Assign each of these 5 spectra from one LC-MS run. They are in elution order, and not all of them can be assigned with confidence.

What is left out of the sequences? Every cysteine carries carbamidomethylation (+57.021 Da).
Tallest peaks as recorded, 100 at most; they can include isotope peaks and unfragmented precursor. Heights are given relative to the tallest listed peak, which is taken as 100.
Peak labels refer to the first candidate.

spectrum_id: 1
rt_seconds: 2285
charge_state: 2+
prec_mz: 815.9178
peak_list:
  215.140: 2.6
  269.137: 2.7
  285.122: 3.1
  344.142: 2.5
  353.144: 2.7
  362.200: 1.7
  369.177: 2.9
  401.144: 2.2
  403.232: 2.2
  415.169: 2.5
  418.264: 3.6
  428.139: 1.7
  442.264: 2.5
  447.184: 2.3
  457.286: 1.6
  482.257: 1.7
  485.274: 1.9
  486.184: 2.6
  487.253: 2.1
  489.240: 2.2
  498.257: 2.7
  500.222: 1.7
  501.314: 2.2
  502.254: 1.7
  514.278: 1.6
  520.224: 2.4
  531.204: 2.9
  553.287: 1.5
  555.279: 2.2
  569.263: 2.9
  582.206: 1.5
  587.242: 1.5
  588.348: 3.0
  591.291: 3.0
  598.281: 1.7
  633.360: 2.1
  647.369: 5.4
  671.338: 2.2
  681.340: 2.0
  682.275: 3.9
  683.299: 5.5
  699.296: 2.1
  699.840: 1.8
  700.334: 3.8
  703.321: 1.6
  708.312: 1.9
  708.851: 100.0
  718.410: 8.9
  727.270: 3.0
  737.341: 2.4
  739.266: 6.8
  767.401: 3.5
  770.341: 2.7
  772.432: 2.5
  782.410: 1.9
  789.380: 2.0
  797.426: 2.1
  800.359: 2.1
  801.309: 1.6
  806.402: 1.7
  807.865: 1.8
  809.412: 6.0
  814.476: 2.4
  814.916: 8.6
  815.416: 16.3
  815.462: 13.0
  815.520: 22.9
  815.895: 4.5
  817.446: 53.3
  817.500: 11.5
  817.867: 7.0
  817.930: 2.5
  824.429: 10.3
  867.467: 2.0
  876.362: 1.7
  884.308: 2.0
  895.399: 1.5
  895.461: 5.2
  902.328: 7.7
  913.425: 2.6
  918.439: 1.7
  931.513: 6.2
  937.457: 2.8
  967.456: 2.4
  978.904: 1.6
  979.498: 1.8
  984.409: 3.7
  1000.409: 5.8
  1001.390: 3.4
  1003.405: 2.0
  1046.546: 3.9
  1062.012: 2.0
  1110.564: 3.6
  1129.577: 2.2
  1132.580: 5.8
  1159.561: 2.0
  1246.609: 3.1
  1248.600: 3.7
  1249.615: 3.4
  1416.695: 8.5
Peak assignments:
m/z 215.140: b2+
m/z 418.264: y4+
m/z 486.184: internal PADSN(deam)
m/z 498.257: b5+
m/z 647.369: y7+
m/z 683.299: b7-NH3+
m/z 699.840: y15-H2O++
m/z 700.334: y15-NH3++
m/z 708.851: y15++
m/z 718.410: y8+
m/z 895.399: b9-H2O+
m/z 913.425: b9+
m/z 931.513: y10+
m/z 1046.546: y11+
m/z 1248.600: y13+
m/z 1416.695: y15+
Call: TLPADSN(deam)NVASAAGITK 95%
Mods: deamidation on N7
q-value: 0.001

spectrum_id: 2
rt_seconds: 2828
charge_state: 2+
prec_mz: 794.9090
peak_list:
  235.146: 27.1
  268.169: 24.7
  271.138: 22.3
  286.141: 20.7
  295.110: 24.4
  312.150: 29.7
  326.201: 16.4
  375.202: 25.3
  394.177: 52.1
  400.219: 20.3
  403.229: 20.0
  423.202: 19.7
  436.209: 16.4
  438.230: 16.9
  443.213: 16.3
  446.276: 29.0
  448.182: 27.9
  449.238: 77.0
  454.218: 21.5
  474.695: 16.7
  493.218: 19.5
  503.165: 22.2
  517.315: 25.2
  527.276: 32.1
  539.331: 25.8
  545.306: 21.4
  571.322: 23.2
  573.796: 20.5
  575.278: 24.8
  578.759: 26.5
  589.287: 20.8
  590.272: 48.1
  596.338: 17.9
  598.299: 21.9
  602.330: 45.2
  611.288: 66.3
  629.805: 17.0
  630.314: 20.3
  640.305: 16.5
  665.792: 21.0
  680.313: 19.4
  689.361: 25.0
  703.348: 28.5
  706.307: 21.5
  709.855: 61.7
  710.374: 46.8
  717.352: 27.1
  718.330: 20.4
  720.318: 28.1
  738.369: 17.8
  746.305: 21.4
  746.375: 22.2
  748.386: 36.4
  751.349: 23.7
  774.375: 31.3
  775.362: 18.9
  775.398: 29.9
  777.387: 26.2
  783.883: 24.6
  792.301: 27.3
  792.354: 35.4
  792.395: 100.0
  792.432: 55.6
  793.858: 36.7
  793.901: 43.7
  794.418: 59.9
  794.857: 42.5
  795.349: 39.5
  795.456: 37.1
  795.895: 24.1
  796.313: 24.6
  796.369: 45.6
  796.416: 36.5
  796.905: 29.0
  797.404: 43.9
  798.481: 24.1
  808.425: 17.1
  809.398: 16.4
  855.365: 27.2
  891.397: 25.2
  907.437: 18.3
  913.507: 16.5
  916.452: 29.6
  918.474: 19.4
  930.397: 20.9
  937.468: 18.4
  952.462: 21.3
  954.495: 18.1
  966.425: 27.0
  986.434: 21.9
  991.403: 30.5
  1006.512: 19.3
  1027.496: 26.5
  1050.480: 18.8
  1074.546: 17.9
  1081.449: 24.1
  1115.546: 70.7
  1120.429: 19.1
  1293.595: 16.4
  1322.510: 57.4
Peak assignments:
m/z 375.202: b4+
m/z 517.315: a6+
m/z 545.306: b6+
m/z 602.330: y6+
m/z 717.352: y7+
m/z 774.375: y8+
m/z 916.452: y10+
m/z 1115.546: y12+
Call: AGVFVAQAAGN(deam)GGPFPK 60%

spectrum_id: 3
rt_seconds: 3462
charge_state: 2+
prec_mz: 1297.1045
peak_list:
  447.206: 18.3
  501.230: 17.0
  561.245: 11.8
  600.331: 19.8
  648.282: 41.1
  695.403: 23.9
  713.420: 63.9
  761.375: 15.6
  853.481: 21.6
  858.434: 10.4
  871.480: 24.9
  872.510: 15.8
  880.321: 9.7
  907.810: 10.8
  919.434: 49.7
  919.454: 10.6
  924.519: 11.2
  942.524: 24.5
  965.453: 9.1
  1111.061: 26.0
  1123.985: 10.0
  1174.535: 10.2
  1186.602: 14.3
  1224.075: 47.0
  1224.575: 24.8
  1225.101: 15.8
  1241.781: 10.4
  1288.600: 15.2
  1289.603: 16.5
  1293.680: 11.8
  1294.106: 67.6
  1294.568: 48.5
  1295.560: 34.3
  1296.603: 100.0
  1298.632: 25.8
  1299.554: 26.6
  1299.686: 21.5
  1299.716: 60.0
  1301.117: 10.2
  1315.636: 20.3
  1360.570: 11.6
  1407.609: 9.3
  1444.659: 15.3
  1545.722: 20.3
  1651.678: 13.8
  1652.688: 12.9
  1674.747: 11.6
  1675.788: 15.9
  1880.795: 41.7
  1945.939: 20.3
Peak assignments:
m/z 447.206: y4+
m/z 561.245: y5+
m/z 600.331: b6+
m/z 648.282: y6+
m/z 695.403: b7-H2O+
m/z 713.420: b7+
m/z 761.375: y7+
m/z 853.481: b9-H2O+
m/z 871.480: b9+
m/z 919.434: y9+
m/z 924.519: b10-H2O+
m/z 942.524: b10+
m/z 1186.602: b12+
m/z 1288.600: prec-NH3++
m/z 1315.636: b13+
m/z 1407.609: y13+
m/z 1444.659: b14+
m/z 1545.722: b15+
m/z 1651.678: y15+
m/z 1652.688: y15+ M+1
m/z 1674.747: b16+
m/z 1880.795: y18+
m/z 1945.939: b19+
Call: IQSASLISAADEEETEGTLSNEAVE 99%
Mods: none
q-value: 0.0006

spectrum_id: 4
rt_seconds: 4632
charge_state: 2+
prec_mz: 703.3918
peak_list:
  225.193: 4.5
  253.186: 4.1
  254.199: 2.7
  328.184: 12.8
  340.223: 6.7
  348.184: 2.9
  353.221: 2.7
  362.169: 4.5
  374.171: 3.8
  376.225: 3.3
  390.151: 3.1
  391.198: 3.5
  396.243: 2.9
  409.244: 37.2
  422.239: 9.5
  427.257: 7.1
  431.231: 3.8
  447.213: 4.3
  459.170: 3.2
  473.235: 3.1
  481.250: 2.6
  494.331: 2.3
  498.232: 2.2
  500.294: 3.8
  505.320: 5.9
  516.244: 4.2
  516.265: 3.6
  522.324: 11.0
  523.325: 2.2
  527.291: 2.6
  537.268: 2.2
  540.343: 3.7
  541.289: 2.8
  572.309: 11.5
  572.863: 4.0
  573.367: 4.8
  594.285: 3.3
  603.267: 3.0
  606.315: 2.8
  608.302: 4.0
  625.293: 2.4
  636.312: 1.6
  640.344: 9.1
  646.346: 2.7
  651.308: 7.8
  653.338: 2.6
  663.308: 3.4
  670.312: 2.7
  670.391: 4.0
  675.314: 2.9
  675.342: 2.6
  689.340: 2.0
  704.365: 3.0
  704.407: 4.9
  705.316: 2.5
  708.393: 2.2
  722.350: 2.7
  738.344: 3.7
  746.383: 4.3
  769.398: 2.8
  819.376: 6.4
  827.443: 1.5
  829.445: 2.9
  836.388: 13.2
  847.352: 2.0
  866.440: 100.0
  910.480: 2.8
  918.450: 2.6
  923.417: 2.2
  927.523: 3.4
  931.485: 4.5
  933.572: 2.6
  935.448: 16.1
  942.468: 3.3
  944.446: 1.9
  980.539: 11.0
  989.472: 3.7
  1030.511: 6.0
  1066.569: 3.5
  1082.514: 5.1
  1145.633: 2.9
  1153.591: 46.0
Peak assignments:
m/z 225.193: a2+
m/z 340.223: b3+
m/z 374.171: internal PEF
m/z 409.244: b4-H2O+
m/z 422.239: y4+
m/z 427.257: b4+
m/z 516.244: internal PEFAA
m/z 522.324: b5-H2O+
m/z 523.325: b5-H2O+ M+1
m/z 540.343: b5+
m/z 640.344: y6+
m/z 769.398: y7+
m/z 866.440: y8+
m/z 1066.569: y10+
m/z 1153.591: y11+
Call: (+26)-LLSSIPEFAAFGK 85%
Mods: an acetaldehyde adduct on the N-terminus
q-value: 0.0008

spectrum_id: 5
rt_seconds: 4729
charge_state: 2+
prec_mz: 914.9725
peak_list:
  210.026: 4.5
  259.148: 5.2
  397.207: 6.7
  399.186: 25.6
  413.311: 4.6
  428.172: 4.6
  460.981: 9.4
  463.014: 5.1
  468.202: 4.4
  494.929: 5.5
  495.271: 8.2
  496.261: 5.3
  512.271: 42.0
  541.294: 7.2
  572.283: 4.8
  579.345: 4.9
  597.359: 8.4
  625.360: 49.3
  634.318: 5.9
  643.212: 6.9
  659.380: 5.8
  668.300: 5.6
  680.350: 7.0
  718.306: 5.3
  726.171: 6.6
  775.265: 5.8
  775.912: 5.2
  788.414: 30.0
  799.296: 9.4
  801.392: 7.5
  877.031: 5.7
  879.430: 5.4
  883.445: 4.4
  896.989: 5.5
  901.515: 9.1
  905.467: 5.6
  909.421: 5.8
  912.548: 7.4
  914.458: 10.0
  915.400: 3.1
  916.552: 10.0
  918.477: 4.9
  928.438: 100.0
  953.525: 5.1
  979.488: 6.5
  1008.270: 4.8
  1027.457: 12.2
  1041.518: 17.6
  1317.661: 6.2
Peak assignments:
m/z 399.186: b3+
m/z 512.271: b4+
m/z 597.359: a5+
m/z 625.360: b5+
m/z 718.306: y6+
m/z 788.414: b6+
m/z 901.515: b7+
m/z 928.438: y8+
m/z 1041.518: y9+
m/z 1317.661: y11+
Call: (ac)-LDQLIYIPLPDEDSR 40%

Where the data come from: Derived from Arabidopsis thaliana. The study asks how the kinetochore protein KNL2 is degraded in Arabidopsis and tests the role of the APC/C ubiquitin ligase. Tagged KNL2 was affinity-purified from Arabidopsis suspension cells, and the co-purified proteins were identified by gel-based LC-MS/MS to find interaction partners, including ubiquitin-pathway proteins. Sample conditions: extract: IgG bead affinity purification, in-gel tryptic digest. Peptides were produced with trypsin as the protease. Tandem mass spectra were obtained on maXis.